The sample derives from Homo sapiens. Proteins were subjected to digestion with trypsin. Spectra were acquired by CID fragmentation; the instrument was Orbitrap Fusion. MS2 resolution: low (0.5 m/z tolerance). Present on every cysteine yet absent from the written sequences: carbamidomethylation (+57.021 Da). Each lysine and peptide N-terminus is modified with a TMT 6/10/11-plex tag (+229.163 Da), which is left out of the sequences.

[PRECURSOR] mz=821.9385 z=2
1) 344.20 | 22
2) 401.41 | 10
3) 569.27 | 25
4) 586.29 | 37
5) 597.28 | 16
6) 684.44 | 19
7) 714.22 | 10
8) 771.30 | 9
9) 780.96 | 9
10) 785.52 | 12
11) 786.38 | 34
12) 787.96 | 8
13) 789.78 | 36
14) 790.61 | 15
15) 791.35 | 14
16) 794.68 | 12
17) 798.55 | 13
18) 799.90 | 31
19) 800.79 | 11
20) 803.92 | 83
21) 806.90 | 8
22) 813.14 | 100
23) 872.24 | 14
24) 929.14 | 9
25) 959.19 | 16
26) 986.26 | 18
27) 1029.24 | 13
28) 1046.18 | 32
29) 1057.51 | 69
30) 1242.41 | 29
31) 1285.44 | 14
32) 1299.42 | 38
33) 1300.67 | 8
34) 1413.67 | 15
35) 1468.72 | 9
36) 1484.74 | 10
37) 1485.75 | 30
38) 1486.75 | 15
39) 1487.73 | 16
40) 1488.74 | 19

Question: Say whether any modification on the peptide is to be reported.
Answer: Modifications to report: none.

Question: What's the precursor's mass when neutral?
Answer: The m/z less the proton mass (1.00728), all multiplied by 2, is 1641.862 Da.

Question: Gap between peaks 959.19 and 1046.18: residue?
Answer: The observed gap, 86.99, agrees with the residue mass of serine (S), 87.03.

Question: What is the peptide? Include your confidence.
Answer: NGPVSSGTGAPGSLGR
Confidence: almost certain, 99%

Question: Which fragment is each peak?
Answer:
- 344.20: b1+
- 569.27: a4+ or y6-NH3+
- 586.29: y6+
- 597.28: b4+
- 684.44: b5+
- 714.22: y8+
- 771.30: b6+
- 813.14: precursor-H2O++
- 872.24: y10+
- 929.14: b8+
- 959.19: y11+
- 986.26: b9+
- 1029.24: y12-NH3+ or a10+
- 1046.18: y12+
- 1057.51: b10+
- 1242.41: y14+
- 1299.42: y15+
- 1468.72: b15+